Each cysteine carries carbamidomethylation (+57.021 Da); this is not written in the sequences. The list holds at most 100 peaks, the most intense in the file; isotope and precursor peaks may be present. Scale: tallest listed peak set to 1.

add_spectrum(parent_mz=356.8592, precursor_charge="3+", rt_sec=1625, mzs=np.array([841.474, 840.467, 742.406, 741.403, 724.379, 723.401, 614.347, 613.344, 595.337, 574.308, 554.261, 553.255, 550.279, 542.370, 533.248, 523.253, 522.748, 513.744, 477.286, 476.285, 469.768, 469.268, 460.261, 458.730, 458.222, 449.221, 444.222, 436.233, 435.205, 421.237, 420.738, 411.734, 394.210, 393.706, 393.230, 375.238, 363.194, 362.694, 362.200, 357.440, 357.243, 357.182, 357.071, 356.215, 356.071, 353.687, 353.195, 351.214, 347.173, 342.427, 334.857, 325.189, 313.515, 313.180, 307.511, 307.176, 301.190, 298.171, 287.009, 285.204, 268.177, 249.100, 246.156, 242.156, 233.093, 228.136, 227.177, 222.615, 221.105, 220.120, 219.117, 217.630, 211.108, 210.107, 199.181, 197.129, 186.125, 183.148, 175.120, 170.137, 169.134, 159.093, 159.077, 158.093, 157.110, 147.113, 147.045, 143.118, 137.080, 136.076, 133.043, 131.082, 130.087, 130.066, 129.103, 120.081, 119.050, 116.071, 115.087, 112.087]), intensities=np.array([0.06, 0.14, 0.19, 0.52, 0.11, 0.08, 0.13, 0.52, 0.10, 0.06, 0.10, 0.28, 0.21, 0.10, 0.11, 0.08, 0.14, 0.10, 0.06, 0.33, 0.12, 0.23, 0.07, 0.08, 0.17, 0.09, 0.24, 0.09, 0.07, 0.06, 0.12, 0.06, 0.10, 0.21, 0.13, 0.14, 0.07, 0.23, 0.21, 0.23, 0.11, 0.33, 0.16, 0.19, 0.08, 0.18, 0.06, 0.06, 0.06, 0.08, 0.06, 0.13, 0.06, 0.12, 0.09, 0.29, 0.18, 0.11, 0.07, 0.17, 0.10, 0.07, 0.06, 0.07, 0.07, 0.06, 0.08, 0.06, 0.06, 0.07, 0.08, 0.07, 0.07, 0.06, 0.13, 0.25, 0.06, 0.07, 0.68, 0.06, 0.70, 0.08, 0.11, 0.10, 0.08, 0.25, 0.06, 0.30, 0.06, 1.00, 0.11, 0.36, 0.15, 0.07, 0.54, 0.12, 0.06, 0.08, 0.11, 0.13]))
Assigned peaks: y(1)+ 175.12 | y(3)+ 375.24 | y(4)+ 476.29 | y(5)+ 613.34 | y(5)++ 307.18 | y(6)+ 741.40 | y(7)+ 840.47 | y(7)++ 420.74 | y(8)++ 469.27 | y(8)+++ 313.18 | y(1)-H2O+ 157.11 | y(1)-NH3+ 158.09 | y(5)-H2O+ 595.34 | y(5)-H2O++ 298.17 | y(6)-NH3+ 724.38 | y(6)-H2O++ 362.20 | y(6)-NH3++ 362.69 | y(7)-H2O++ 411.73 | y(8)-H2O++ 460.26 | internal-PVQ 325.19 | Imm-R-NH3 112.09 | y(8)+++ 13C 313.52 | y(6)-NH3++ 13C 363.19 | y(7)++ 13C 421.24 | y(8)++ 13C 469.77 | y(4)+ 13C 477.29 | y(5)+ 13C 614.35 | y(6)+ 13C 742.41 | y(7)+ 13C 841.47
Candidates, best first:
1. MPVQHTTVR (0.99)
Calculated monoisotopic mass: 1067.5546 Da
Precursor mass error: +1.1 ppm
Share of listed intensity explained: 33%
Bond coverage: 7 of 8
Neutral mass: 1067.556 Da
Stretches of unproven order: T7-V8

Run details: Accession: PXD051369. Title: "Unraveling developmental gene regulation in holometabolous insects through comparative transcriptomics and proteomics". The sample under study is from Bombyx mori. Sample conditions: material: whole animal; time: pupa, day 3 post-pupation; stage: pupa. The peptides come from proteins digested with trypsin. Tandem mass spectra were obtained on Orbitrap Exploris 480 by means of HCD fragmentation.